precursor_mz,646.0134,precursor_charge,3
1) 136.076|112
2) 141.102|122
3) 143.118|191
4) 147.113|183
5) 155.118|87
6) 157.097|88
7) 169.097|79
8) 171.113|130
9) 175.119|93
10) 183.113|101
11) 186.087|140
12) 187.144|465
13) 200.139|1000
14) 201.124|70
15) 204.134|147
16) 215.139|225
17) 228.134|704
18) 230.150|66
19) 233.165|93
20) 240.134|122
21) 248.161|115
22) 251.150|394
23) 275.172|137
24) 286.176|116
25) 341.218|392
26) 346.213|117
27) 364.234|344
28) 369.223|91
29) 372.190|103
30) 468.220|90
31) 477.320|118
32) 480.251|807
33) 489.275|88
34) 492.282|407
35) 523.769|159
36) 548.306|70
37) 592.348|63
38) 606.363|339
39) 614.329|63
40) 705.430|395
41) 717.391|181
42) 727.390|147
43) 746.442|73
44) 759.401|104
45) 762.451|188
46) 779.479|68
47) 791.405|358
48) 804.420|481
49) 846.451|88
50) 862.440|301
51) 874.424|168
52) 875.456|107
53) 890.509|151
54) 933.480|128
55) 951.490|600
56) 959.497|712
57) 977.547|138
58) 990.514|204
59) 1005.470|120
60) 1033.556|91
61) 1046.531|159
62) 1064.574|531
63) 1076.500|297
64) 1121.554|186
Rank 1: LHIIEVGQSPAGNQPFTK [secure]
Modified residues: none; Molecular formula: C87H138N24O26; Mass error: -1.6 ppm; Protein: Clathrin heavy chain (PSYICH_LOCUS11920, A0A9P0GDL2); Residues: 235-252; Taxon: Psylliodes chrysocephalus
Marked peaks: 147.113 y1, 248.161 y2, 492.282 y4, 791.405 y7, 862.440 y8, 959.497 y9, 480.251 y9 2+, 1046.531 y10, 523.769 y10 2+, 251.150 b2, 364.234 b3, 477.320 b4, 606.363 b5, 705.430 b6, 762.451 b7, 890.509 b8, 977.547 b9, 489.275 b9 2+, 230.150 y2-H2O, 372.190 VGQS internal, 468.220 PAGNQ internal

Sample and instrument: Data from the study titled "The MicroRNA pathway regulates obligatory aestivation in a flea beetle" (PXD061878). The sample derives from Psylliodes chrysocephalus. Whole bodies of four females pooled, urea/thiourea extraction, chloroform/methanol precipitation, trypsin digestion in RapiGest, C18 StageTip cleanup; nano-LC reversed phase on Q Exactive HF, data-dependent top-10 HCD, label-free quantification in MaxQuant. Sample conditions: material: whole body, adult females (pool of 4). Protease for the digest: trypsin. Peptides were fragmented with HCD.